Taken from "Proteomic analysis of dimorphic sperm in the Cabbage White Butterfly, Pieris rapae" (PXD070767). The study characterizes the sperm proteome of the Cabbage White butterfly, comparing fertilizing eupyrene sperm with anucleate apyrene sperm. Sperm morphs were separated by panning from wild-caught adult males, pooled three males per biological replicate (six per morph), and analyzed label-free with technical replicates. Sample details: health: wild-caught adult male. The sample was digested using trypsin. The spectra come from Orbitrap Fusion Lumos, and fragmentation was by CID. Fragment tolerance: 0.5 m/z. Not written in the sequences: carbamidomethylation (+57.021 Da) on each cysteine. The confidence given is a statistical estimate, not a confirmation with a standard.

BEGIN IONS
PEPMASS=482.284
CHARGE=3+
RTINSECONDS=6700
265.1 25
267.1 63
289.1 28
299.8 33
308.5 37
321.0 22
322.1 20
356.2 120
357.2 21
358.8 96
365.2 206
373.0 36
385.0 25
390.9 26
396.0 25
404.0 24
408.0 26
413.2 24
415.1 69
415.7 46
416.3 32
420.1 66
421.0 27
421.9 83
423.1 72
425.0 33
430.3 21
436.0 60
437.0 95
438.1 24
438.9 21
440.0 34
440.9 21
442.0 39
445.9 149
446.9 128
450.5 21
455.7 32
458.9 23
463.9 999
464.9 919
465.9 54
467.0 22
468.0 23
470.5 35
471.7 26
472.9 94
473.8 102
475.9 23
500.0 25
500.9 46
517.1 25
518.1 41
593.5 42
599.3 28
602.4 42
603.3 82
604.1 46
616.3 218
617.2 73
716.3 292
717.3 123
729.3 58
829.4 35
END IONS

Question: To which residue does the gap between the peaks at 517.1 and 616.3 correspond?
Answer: The spacing comes out at 99.2. That corresponds to valine (V), residue mass 99.1.

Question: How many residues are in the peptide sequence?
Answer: The peptide has 12 residues.

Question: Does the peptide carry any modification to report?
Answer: No modification to report.

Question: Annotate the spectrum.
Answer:
356.2,y3-NH3 or b6-H2O++
358.8,y6++
365.2,b6++
421.9,b7++
517.1,b4
603.3,y5
616.3,b5
617.2,b5 13C
716.3,y6
717.3,y6 13C
729.3,b6
829.4,y7

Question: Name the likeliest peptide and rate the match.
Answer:
1) QIFQVLLDDILK: near certain